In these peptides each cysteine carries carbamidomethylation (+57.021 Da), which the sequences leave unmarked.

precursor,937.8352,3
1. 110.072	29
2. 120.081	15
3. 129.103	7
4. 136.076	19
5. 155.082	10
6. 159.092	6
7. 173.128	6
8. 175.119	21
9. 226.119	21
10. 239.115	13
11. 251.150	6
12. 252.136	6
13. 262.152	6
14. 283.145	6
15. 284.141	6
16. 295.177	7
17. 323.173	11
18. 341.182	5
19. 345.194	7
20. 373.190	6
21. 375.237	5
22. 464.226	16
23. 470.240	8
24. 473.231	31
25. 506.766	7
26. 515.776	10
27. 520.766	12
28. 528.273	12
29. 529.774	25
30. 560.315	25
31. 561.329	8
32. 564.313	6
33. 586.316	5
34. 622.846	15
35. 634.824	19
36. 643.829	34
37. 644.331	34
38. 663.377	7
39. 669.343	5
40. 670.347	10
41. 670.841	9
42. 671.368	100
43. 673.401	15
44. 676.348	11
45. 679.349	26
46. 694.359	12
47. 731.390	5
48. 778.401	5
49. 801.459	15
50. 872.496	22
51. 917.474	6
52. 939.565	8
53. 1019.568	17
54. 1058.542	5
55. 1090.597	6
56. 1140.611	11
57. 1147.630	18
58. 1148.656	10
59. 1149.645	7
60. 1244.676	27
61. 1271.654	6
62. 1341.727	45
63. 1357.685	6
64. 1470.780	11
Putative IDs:
1. HTLNLDHNLIDALPPGAFAQLGQLSR [secure]
Modifications: none | Formula: C125H199N37O37 | Backbone bonds with an ion: 19 of 25 | Protein match: Leucine-rich repeat and fibronectin type-III domain-containing protein 4 (LRFN4, Q6PJG9) | Location: 172-197 | Protein's organism: Homo sapiens | Precursor neutral mass: 2810.484 Da | Order taken from the database: H1-T2, L3-D6, H7-N8, G22-Q23
Peak identities: Imm-H (110.072); Imm-F (120.081); internal PG (155.082); y1 (175.119); internal PGA (226.119); b2 (239.115); internal PPG (252.136); y2 (262.152); internal PPGA (323.173); internal PGAF (373.190); y3 (375.237); b8-H2O^2 (464.226); internal PPGAF (470.240); b8^2 (473.231); b9-H2O^2 (520.766); b9^2 (529.774); y5 (560.315); b10^2 (586.316); y12^2 (622.846); b11-H2O^2 (634.824); b11^2 (643.829); b11^2 13C (644.331); b12-H2O^2 (670.347); b12-NH3^2 (670.841); y13^2 (671.368); y6 (673.401); b6-H2O (676.348); b12^2 (679.349); b6 (694.359); y7 (801.459); y8 (872.496); y9 (1019.568); b9 (1058.542); y10 (1090.597); y11 (1147.630); y12 (1244.676); y13 (1341.727); b12 (1357.685); b13 (1470.780)

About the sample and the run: Organism(s): Homo sapiens. These are HCD spectra.